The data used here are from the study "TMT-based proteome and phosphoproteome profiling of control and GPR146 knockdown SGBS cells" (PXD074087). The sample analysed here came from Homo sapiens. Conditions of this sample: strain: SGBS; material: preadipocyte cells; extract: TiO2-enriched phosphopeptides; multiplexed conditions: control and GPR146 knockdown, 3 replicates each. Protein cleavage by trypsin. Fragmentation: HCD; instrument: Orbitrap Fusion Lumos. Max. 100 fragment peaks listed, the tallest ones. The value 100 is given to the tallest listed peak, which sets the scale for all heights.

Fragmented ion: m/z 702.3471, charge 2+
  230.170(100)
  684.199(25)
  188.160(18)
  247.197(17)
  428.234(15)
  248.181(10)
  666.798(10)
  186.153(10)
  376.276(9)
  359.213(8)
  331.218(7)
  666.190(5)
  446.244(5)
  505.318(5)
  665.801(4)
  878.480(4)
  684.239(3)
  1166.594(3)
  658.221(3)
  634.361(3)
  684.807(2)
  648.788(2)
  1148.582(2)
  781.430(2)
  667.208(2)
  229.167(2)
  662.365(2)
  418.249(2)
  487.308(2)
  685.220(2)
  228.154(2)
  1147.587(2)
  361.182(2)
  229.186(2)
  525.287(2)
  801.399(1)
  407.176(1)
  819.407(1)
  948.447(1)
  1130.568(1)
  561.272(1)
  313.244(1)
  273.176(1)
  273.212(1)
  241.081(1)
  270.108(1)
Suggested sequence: (+229.16)-ES(+79.97)PFEEK(+229.16), very strong
Modified residues: a TMT 6/10/11-plex tag on the N-terminus, phosphorylation on S2 and a TMT 6/10/11-plex tag on K7; Elemental formula: C54[13C]8H97N10[15N]2O22P; Monoisotopic mass: 1402.6787 Da; Intensity explained: 52%; Backbone bonds with an ion: 6 of 6; Protein match: Microtubule-associated protein 1B (MAP1B, P46821)
Annotation: 230.17 is cleaved tag, 428.23 is b(2)-H3PO4+, 376.28 is y(1)+, 359.21 is b(1)+, 331.22 is a(1)+, 505.32 is y(2)+, 878.48 is y(5)+, 634.36 is y(3)+, 781.43 is y(4)+, 487.31 is y(2)-H2O+, 525.29 is b(3)-H3PO4+, 801.40 is b(5)-H3PO4+